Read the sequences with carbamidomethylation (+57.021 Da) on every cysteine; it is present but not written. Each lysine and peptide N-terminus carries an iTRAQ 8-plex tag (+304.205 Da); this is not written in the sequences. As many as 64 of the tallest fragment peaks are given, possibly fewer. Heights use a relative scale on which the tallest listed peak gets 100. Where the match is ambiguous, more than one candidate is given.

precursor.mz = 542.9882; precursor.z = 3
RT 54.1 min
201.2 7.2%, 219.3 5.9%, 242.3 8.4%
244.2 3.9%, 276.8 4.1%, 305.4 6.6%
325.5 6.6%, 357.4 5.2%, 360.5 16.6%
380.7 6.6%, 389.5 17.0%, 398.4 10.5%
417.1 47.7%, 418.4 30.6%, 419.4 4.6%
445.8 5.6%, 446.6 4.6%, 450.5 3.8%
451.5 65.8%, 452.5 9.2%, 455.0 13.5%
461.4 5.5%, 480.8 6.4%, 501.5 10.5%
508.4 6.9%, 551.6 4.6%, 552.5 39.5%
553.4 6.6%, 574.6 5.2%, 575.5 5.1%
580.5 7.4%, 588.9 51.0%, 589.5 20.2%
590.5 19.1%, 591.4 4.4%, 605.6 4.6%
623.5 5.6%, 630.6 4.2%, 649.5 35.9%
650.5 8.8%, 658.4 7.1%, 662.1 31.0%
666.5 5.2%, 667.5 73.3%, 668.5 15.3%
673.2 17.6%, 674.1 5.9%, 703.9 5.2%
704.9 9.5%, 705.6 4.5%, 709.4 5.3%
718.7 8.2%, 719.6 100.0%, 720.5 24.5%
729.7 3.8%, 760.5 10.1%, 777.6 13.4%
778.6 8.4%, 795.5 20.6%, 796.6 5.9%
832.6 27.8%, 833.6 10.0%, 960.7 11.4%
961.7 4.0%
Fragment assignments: y1 +K at 451.5, y2 +T at 552.5, y2++ at 276.8, y3 +D at 667.5, y4 +Q at 795.5, y4++ at 398.4, y5++ +L at 455.0, y8++ +TAE at 605.6, b1 +L at 418.4, b4 +TAE at 719.6, b4++ at 360.5, b5 +L at 832.6, b5++ at 417.1, b6 +Q at 960.7, b8++ +DT at 588.9, y3-H2O at 649.5, y4-H2O at 777.6, y4-H2O++ at 389.5, b2-H2O at 501.5, b1 isotope at 419.4, y1 isotope at 452.5, y2 isotope at 553.4, y3 isotope at 668.5, b4 isotope at 720.5, y4-H2O isotope at 778.6, y4 isotope at 796.6, b5 isotope at 833.6, b6 isotope at 961.7
Best match: LTAELQDTK
Confidence: confident, 99%
Modifications: only the fixed ones
Chemical formula: C57[13C]14H123N17[15N]2O23
Theoretical neutral mass: 1625.9450 Da
Matched intensity: 71%
Bonds covered: 6 of 8
Source protein: Unconventional myosin-XVIIIa (Myo18a, D3ZFD0)
Order not fixed by the main ion series: T2-E4

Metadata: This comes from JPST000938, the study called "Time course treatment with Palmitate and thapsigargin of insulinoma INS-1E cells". Biological source: Rattus rattus. Cleaved with trypsin. Instrument and fragmentation method: LTQ Orbitrap Velos, CID. The fragment scans are low resolution (about ±0.5 m/z).